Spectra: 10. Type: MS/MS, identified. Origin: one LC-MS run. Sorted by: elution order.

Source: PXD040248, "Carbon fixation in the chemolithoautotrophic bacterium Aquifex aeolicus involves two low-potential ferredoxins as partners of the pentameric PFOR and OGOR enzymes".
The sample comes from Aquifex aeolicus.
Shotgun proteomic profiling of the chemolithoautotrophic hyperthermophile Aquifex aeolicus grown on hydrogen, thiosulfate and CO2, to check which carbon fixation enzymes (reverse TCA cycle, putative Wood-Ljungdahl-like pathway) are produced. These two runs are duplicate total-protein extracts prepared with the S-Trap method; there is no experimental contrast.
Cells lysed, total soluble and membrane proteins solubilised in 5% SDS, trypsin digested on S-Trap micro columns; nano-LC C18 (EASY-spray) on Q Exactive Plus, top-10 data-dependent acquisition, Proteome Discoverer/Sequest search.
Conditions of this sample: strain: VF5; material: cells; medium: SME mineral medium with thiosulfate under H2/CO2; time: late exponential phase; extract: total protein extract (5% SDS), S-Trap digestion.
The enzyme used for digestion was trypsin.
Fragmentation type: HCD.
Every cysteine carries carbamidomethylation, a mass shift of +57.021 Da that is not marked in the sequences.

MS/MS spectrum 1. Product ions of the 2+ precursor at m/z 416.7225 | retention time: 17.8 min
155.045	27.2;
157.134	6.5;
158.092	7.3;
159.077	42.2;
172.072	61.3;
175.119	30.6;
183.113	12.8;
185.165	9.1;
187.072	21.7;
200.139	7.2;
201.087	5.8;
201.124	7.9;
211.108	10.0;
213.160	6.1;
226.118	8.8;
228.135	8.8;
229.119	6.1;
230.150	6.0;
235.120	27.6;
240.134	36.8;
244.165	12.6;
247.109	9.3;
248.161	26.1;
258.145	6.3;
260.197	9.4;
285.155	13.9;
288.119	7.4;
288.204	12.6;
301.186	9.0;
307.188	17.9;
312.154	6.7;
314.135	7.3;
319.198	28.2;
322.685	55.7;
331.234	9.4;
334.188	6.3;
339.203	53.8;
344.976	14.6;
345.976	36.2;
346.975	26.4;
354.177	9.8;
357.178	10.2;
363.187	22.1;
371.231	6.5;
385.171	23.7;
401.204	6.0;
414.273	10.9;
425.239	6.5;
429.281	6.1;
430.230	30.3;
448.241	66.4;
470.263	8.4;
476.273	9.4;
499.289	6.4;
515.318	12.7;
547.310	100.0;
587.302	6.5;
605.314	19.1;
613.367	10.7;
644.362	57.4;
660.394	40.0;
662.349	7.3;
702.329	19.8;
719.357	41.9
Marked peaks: 200.139 [a2] | 211.108 [b2-NH3] | 228.135 [b2] | 258.145 [y2-H2O] | 357.178 [b3] | 363.187 [y3] | 470.263 [b4] | 476.273 [y4] | 587.302 [y5-H2O] | 605.314 [y5] | 702.329 [y6-NH3] | 719.357 [y6]
Top hit: LNELSEK (prob. 0.90)
Intensity explained: 13%

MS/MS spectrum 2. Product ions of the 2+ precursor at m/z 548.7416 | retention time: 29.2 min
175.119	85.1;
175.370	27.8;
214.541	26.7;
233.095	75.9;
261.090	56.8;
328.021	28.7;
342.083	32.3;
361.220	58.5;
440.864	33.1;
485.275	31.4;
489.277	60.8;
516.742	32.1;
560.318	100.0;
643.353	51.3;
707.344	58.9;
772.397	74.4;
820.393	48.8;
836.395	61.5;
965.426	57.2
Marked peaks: 175.119 [y1] | 233.095 [a2] | 261.090 [b2] | 361.220 [y3] | 489.277 [y4] | 516.742 [parent-CH4SO²⁺] | 560.318 [y5] | 643.353 [y6-CH4SO] | 707.344 [y6] | 772.397 [y7-CH4SO] | 836.395 [y7] | 965.426 [y8]
Top hit: MEEM(+15.99)AQSVR (prob. 0.99)
Intensity explained: 77%

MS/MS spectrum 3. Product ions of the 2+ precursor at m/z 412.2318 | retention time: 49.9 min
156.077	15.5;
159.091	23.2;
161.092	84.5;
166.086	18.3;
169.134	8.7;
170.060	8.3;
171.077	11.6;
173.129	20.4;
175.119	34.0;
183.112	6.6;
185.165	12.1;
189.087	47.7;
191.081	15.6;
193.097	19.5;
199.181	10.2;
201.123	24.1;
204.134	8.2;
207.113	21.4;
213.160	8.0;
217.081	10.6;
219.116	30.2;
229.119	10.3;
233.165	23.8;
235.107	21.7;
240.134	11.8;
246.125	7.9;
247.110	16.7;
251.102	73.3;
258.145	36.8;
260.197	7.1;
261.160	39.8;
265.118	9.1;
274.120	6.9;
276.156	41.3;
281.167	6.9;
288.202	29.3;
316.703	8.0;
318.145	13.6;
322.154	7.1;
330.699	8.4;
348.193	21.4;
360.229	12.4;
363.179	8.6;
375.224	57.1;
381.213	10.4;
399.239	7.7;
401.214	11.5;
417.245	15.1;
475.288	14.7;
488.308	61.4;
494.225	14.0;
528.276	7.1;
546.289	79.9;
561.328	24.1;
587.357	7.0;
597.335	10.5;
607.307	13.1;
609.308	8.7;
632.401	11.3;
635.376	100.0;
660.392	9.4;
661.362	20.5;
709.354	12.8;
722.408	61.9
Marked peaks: 161.092 [a2] | 171.077 [b2-H2O] | 189.087 [b2] | 258.145 [y2-H2O] | 276.156 [y2] | 318.145 [b3-H2O] | 348.193 [internal SFL] | 360.229 [internal FLV] | 375.224 [y3] | 488.308 [y4] | 635.376 [y5] | 722.408 [y6]
Top hit: TSFLVEK (prob. 0.99)
Intensity explained: 39%

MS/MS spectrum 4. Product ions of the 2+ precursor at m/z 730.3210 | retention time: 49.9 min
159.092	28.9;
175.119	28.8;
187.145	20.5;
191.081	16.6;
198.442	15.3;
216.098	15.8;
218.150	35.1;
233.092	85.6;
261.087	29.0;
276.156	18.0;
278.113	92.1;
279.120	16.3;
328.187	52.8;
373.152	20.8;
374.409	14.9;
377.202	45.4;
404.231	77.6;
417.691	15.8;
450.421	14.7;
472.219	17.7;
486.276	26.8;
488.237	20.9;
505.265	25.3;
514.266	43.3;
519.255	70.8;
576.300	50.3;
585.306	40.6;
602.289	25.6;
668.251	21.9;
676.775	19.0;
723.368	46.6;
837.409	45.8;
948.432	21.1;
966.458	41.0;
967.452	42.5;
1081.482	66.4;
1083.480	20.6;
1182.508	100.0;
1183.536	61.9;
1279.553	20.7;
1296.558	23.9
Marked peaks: 216.098 [internal NT] | 261.087 [b2-NH3] | 276.156 [y2] | 278.113 [b2] | 377.202 [y3] | 488.237 [y4-NH3] | 505.265 [y4] | 576.300 [y5] | 723.368 [y6] | 837.409 [y7] | 948.432 [y8-H2O] | 966.458 [y8] | 1081.482 [y9] | 1279.553 [y11-NH3] | 1296.558 [y11]
Top hit: YNTDENFAQTEK (prob. 0.99)
Intensity explained: 38%

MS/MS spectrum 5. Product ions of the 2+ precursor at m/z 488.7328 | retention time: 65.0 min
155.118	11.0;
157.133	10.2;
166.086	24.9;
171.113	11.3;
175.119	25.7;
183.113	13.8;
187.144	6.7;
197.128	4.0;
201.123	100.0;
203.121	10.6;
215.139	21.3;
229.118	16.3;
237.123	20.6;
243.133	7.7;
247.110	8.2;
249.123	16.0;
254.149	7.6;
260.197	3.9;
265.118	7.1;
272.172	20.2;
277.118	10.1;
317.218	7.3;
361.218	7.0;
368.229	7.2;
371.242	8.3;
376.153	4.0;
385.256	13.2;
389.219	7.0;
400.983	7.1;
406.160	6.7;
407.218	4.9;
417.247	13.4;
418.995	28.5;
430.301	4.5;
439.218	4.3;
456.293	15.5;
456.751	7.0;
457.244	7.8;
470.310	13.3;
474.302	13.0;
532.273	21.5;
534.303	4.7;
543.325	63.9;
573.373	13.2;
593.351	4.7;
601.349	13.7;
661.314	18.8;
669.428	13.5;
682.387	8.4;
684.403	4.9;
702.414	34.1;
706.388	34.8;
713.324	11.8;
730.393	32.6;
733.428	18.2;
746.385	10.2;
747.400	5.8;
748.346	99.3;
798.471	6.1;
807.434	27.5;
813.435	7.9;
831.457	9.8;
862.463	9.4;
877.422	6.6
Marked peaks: 175.119 [y1] | 201.123 [a2] | 229.118 [b2] | 417.247 [y3] | 532.273 [y4] | 661.314 [y5] | 748.346 [y6]
Top hit: DLSEDLER (prob. 0.99)
Intensity explained: 29%
Probably mixed in: GLTYSAPLR [z=2] - 171.113 [b2] | 385.256 [y3] | 456.293 [y4] | 543.325 [y5] | 706.388 [y6] | 807.434 [y7]

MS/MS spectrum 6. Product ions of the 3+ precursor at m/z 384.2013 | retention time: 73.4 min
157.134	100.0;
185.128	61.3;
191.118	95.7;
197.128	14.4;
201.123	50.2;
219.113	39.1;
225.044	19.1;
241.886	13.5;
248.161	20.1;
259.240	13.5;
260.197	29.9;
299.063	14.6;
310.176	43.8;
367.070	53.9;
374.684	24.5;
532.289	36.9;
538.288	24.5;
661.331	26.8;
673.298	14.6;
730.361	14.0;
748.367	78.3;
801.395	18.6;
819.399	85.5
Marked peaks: 157.134 [internal AL-CO] | 185.128 [internal AL] | 191.118 [a2] | 219.113 [b2] | 248.161 [y2] | 374.684 [y6²⁺] | 532.289 [y4] | 661.331 [y5] | 748.367 [y6] | 801.395 [y7-H2O] | 819.399 [y7]
Top hit: FALASEFHTK (prob. 0.99)
Intensity explained: 66%

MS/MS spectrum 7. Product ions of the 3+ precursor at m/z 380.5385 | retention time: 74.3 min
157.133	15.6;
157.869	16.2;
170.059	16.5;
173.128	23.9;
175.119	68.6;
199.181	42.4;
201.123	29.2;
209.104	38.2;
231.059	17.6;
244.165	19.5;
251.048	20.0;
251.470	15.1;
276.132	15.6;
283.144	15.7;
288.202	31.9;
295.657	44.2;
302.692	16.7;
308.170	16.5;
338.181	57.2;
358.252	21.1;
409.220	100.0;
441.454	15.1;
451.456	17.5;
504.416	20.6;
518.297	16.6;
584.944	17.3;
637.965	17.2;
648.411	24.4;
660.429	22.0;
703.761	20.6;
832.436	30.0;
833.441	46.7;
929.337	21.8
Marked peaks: 175.119 [y1] | 308.170 [b3] | 338.181 [y2] | 409.220 [y3] | 832.436 [y6]
Top hit: VAHYFLAYR (prob. 0.98)
Intensity explained: 30%

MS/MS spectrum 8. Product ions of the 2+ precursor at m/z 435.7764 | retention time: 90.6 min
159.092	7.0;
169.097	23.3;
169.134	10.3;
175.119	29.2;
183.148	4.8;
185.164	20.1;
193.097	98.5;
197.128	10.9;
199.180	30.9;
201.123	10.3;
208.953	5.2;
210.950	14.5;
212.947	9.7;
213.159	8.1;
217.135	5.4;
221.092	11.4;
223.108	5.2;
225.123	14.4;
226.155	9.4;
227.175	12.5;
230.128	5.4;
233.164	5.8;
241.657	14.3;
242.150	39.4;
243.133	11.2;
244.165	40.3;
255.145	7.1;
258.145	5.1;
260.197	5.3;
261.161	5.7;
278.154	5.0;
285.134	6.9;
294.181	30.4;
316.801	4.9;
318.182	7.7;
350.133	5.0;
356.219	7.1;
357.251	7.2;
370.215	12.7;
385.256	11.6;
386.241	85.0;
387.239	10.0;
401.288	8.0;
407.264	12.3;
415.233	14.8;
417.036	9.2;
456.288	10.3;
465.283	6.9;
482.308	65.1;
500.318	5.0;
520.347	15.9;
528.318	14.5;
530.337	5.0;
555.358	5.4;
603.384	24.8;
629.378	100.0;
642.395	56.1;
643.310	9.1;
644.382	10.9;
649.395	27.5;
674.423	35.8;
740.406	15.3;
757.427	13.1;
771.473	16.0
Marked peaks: 169.134 [a2] | 197.128 [b2] | 226.155 [y2-H2O] | 244.165 [y2] | 318.182 [internal AFV] | 357.251 [y3] | 386.241 [y7²⁺] | 387.239 [a4] | 415.233 [b4] | 528.318 [internal PAFVL] | 603.384 [y5] | 674.423 [y6] | 771.473 [y7]
Top hit: VPAFVLPK (prob. 0.99)
Intensity explained: 25%
Probably mixed in: GYEIIFK [z=2] - 221.092 [b2] | 294.181 [y2] | 350.133 [b3] | 407.264 [y3] | 520.347 [y4] | 649.395 [y5]

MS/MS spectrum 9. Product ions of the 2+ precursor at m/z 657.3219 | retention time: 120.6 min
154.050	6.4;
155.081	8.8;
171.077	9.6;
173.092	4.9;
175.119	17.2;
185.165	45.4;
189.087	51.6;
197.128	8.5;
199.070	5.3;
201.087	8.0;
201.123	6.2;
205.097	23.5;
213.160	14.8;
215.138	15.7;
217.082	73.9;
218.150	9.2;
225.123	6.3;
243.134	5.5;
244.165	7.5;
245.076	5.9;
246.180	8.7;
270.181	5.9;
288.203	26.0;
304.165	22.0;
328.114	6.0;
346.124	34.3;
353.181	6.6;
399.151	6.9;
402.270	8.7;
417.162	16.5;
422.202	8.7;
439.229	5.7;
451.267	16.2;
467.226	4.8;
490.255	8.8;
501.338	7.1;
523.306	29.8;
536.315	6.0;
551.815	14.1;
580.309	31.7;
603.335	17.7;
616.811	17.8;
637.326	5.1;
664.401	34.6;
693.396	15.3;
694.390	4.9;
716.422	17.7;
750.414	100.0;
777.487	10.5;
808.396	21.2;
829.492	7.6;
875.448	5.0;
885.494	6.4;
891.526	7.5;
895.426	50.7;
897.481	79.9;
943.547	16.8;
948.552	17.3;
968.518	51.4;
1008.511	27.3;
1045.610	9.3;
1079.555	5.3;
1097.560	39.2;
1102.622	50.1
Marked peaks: 173.092 [internal EA-CO] | 175.119 [y1] | 189.087 [a2] | 199.070 [b2-H2O] | 201.087 [internal EA] | 205.097 [internal FG] | 215.138 [internal LE-CO] | 217.082 [b2] | 225.123 [internal LE-H2O] | 243.134 [internal LE] | 288.203 [y2] | 328.114 [b3-H2O] | 346.124 [b3] | 399.151 [b4-H2O] | 417.162 [b4] | 451.267 [y3] | 580.309 [y4] | 693.396 [y5] | 750.414 [y6] | 897.481 [y7] | 968.518 [y8] | 1079.555 [y9-H2O] | 1097.560 [y9]
Top hit: SEEAFGLEYLR (prob. 0.99)
Intensity explained: 52%
Probably mixed in: IVGPGNIYVALAK [z=2] - 213.160 [b2] | 218.150 [y2] | 270.181 [b3] | 402.270 [y4] | 501.338 [y5] | 664.401 [y6] | 777.487 [y7] | 891.526 [y8] | 948.552 [y9] | 1045.610 [y10] | 1102.622 [y11]

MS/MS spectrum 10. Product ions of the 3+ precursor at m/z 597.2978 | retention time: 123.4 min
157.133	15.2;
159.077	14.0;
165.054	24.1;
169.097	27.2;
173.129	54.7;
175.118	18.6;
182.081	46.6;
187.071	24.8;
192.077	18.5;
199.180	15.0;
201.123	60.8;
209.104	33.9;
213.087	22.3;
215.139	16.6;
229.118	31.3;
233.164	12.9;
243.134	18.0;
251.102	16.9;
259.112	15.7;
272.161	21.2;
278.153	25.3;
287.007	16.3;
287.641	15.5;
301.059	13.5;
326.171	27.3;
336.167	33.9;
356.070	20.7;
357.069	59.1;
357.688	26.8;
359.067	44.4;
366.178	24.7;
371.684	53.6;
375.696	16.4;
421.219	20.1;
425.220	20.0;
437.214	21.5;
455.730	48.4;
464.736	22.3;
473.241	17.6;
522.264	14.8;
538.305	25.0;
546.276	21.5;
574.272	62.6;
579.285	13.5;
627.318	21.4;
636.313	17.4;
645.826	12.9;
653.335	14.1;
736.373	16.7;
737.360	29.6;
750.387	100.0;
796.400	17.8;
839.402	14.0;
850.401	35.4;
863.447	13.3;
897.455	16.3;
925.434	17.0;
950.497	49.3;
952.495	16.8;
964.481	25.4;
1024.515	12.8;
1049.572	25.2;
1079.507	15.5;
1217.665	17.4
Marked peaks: 159.077 [a2] | 175.118 [y1] | 187.071 [b2] | 272.161 [a3] | 522.264 [y4] | 737.360 [y7] | 925.434 [y9] | 952.495 [b9] | 1024.515 [y10]
Top hit: GELGFYVVSTGGTSPYR (prob. 0.90)
Intensity explained: 10%
Probably mixed in: AHDIHPAVSIPDLFMK [z=3] - 209.104 [b2] | 278.153 [y2] | 425.220 [y3] | 437.214 [b4] | 538.305 [y4] | 574.272 [b5] | 653.335 [y5] | 750.387 [y6] | 950.497 [y8] | 1049.572 [y9] | 1217.665 [y11]